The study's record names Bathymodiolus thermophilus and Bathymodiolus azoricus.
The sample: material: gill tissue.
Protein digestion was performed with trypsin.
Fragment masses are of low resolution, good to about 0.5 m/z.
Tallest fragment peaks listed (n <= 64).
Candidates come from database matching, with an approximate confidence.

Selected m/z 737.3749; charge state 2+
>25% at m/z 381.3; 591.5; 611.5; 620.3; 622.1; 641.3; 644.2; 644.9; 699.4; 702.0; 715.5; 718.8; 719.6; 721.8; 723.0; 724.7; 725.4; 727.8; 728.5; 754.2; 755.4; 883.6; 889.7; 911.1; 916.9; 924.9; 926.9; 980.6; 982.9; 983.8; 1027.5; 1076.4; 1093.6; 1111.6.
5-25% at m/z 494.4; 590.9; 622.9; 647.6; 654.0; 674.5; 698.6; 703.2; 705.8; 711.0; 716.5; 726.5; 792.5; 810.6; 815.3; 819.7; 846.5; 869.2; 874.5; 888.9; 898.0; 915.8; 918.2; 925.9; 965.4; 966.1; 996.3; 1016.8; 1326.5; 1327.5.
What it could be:
#1 AYQDLQNFLSFK - 0.99
Chemical formula: C69H100N16O20; Theoretical neutral mass: 1472.7300 Da; Mass error: +3.6 ppm; Intensity explained: 31%; Bond coverage: 9 of 11
Explained peaks: y3 (381.3) | y4 (494.4) | b5 (591.5) | y10(2+) (620.3) | y5 (641.3) | y11(2+) (702.0) | parent-18(2+) (728.5) | y6 (755.4) | b7-18 (815.3) | y7 (883.6) | b8 (980.6) | b9 (1093.6) | y9 (1111.6) | b11 (1327.5)